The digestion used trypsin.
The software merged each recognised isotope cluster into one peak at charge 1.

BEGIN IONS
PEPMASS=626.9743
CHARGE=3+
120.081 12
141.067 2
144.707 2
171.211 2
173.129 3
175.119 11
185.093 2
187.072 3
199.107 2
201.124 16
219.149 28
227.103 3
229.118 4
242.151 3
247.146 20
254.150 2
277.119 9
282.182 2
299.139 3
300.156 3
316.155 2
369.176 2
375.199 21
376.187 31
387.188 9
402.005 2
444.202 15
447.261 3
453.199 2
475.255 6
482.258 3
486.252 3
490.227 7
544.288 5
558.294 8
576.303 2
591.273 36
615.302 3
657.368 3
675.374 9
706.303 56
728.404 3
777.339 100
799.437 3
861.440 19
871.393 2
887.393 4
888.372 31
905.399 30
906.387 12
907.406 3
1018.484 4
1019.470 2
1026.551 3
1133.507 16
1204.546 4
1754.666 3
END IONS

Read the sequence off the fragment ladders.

The precursor has m/z 626.9743 and charge 3+, which gives a neutral mass of 1877.901 Da.

Stepping through the y ions from the C-terminus, beginning from water plus a proton (19.018):
y1 175.119: +156.101 = R
y3 375.199: +200.080 = a mass that would fit A + E
y4 490.227: +115.028 = D
y5 591.273: +101.046 = T
y6 706.303: +115.030 = D
y7 777.339: +71.036 = A
y8 905.399: +128.060 = Q
y9 1018.484: +113.085 = L/I
y10 1133.507: +115.023 = D
y11 1204.546: +71.039 = A
From the final y ion to the whole peptide (MH+): 674.36 = an unassigned stretch

b ions read from the N-terminal end; the starting point is a proton (1.007):
b2 247.146: +246.139 = a mass that would fit F + V
b3 376.187: +129.041 = E
b4 475.255: +99.068 = V
b6 675.374: +200.119 = a mass that would fit L/I + S, or T + V
b? 861.440: +186.066 = a mass that would fit W, or A + D, or E + G

Reading, N- to C-terminus: [gap 246.139]EV[gap 200.119]ADLQADTD[gap 200.080]R (unresolved stretches are given as masses). Each L may be isoleucine.

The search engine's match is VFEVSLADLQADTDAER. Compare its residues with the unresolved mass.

VF accounts for the 246.139 gap (calc. 246.137).
SL accounts for the 200.119 gap (calc. 200.116).
AE accounts for the 200.080 gap (calc. 200.080).
Whole peptide: calculated 1877.901 Da, measured 1877.901.

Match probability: 99%
Ions assigned: 777.339 -> y7, 706.303 -> y6, 591.273 -> y5, 376.187 -> b3, 888.372 -> y8-NH3, 905.399 -> y8, 219.149 -> a2, 375.199 -> y3, 247.146 -> b2, 861.440 -> b8, 1133.507 -> y10, 201.124 -> int. SL, 444.202 -> y8-H2O^2, 120.081 -> immonium F, 175.119 -> y1, 277.119 -> int. FE, 387.188 -> int. SLAD, 675.374 -> b6, 490.227 -> y4, 475.255 -> b4, 887.393 -> y8-H2O, 1018.484 -> y9, 229.118 -> int. EV, 1204.546 -> y11, 300.156 -> int. LAD, 173.129 -> int. SL-CO, 447.261 -> a4, 187.072 -> int. AD, 242.151 -> int. LQ, 657.368 -> b6-H2O, 728.404 -> b7-H2O, 453.199 -> y8^2